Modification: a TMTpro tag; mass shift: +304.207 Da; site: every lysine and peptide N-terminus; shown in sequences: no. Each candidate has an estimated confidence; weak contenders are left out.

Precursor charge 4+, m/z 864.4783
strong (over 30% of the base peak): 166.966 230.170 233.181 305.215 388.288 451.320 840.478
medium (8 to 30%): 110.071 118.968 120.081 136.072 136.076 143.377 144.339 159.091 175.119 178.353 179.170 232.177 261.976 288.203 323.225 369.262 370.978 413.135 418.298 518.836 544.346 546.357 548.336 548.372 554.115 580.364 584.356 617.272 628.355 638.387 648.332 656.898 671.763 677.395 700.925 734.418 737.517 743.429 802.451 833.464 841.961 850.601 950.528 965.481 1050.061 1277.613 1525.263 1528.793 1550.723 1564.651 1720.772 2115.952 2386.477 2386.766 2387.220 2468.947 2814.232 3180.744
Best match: KLGEMWNNTAADDKQPYEK - 99%
Mods: only the fixed ones
Calculated mass: 3453.8709 Da
Precursor mass error: +3.8 ppm
Backbone bonds with an ion: 12 of 18
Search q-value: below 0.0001
Protein match: High mobility group protein B1 (HMGB1, P09429)
Position in protein: 128-146
Measured neutral mass: 3453.884 Da
Peaks accounted for: 136.08: immonium Y; 159.09: immonium W; 305.22: cleaved tag; 369.26: b1(2+); 451.32: y1; 518.84: b4(2+); 580.36: y2; 584.36: b5(2+); 677.40: b6(2+); 700.93: y6(2+); 734.42: b7(2+); 737.52: b1; 743.43: y3; 840.48: y4; 841.96: b9(2+); 850.60: b2; 950.53: y5-H2O

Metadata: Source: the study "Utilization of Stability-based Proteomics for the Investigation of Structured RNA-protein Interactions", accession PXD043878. The sample was prepared from Homo sapiens. Digestion enzyme: trypsin. Note that the data were acquired on Orbitrap Exploris 480 with HCD fragmentation.